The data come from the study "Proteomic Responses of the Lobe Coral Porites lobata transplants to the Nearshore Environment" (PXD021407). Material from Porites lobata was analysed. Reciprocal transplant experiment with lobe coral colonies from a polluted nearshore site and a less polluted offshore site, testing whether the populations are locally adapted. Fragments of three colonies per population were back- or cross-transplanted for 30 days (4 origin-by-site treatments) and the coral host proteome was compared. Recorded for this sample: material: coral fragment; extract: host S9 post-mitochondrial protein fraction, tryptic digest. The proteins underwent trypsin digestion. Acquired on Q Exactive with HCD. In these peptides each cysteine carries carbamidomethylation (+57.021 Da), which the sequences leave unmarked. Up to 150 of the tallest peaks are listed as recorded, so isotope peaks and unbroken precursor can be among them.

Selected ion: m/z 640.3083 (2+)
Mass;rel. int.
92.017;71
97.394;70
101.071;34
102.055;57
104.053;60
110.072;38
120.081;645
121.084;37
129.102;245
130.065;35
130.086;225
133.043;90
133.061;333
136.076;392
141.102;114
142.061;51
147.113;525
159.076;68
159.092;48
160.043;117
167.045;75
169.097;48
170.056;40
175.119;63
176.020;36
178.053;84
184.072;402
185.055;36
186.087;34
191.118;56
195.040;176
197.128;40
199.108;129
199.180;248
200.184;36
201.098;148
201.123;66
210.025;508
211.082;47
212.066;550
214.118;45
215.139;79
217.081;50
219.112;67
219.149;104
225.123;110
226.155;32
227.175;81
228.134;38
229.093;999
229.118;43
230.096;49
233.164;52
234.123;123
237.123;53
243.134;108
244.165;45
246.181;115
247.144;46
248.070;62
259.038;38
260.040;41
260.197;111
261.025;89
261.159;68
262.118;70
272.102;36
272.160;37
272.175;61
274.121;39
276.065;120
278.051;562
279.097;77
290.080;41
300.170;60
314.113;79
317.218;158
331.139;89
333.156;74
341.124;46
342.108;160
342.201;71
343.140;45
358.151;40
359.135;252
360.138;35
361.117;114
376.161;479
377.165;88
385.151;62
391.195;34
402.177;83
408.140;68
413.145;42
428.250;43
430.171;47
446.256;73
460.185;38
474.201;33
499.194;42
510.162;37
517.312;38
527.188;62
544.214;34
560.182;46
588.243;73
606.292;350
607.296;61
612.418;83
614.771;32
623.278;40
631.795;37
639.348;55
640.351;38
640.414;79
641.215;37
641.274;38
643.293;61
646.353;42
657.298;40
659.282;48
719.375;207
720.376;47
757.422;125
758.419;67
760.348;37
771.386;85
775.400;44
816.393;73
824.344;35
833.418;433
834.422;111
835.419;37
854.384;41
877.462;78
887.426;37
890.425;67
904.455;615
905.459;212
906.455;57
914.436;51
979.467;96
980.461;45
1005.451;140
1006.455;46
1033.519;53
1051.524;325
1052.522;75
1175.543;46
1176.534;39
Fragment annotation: 147.11 -> y(1), 246.18 -> y(2), 317.22 -> y(3), 446.26 -> y(4), 606.29 -> y(5), 719.38 -> y(6), 833.42 -> y(7), 904.46 -> y(8), 1051.52 -> y(9), 229.09 -> b(2), 376.16 -> b(3), 129.10 -> y(1)-H2O, 130.09 -> y(1)-NH3, 428.25 -> y(4)-H2O, 816.39 -> y(7)-NH3, 887.43 -> y(8)-NH3, 1033.52 -> y(9)-H2O, 211.08 -> b(2)-H2O, 212.07 -> b(2)-NH3, 358.15 -> b(3)-H2O, 359.14 -> b(3)-NH3, 430.17 -> b(4)-NH3, 544.21 -> b(5)-NH3, 657.30 -> b(6)-NH3, 201.10 -> a(2), 631.80 -> parent-NH3^2, 186.09 -> internal AN, 191.12 -> internal FA-CO, 219.11 -> internal FA, 228.13 -> internal NL, 234.12 -> internal NF-CO, 262.12 -> internal NF, 274.12 -> internal LC, 290.08 -> internal CE, 333.16 -> internal NFA, 361.12 -> internal CEA, 460.19 -> internal CEAV, 474.20 -> internal LCEA, 102.06 -> immonium E, 120.08 -> immonium F, 133.04 -> immonium C(cam), 121.08 -> immonium F iso1, 230.10 -> b(2) iso1, 360.14 -> b(3)-NH3 iso1, 377.17 -> b(3) iso1, 607.30 -> y(5) iso1, 720.38 -> y(6) iso1, 834.42 -> y(7) iso1, 835.42 -> y(7) iso2, 905.46 -> y(8) iso1, 906.46 -> y(8) iso2, 1052.52 -> y(9) iso1
Proposed peptide: NNFANLCEAVK [firm, 99%]
PTMs: only the fixed ones | Calculated mass: 1278.6027 Da | Matched intensity: 51% | Cleavages seen: 9 of 10 | Order not shown by the fragments: none